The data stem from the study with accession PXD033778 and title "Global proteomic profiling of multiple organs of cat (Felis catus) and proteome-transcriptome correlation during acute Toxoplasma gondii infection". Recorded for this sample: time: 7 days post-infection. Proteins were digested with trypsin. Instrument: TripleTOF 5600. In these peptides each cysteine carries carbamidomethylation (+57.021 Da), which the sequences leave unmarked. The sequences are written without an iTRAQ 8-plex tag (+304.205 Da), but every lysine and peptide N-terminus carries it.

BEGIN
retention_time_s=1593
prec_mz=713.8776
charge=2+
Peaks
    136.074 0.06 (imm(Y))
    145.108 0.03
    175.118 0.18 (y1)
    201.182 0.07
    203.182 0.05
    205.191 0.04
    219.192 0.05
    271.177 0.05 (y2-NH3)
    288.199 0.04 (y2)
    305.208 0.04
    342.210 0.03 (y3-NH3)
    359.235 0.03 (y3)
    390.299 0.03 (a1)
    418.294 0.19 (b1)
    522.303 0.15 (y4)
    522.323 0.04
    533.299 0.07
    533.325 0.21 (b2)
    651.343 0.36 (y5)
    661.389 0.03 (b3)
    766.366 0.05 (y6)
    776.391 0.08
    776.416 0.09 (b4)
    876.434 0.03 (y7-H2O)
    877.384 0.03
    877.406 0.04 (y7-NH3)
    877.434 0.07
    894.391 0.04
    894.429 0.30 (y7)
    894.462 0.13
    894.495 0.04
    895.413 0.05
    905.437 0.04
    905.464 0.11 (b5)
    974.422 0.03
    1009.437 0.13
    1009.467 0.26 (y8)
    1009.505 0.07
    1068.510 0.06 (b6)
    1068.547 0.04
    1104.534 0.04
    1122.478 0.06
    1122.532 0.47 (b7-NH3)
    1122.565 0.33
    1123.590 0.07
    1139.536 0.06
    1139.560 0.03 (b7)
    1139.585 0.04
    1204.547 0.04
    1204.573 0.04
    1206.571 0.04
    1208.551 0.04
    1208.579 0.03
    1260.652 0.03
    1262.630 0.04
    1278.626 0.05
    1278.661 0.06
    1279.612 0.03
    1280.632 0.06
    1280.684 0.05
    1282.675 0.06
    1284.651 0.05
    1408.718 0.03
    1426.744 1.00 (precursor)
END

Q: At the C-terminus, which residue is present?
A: That is arginine (R).

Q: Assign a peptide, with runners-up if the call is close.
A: LDQDEYALR
Confidence: 0.99

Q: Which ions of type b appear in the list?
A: b1, b2, b3, b4, b5, b6 and b7.

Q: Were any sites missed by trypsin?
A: None were missed.

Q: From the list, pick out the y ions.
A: y1, y2, y3, y4, y5, y6, y7 and y8.

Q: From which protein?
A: Trifunctional enzyme subunit beta, mitochondrial (HADHB, A0ABI7XL76), residues 274 to 282.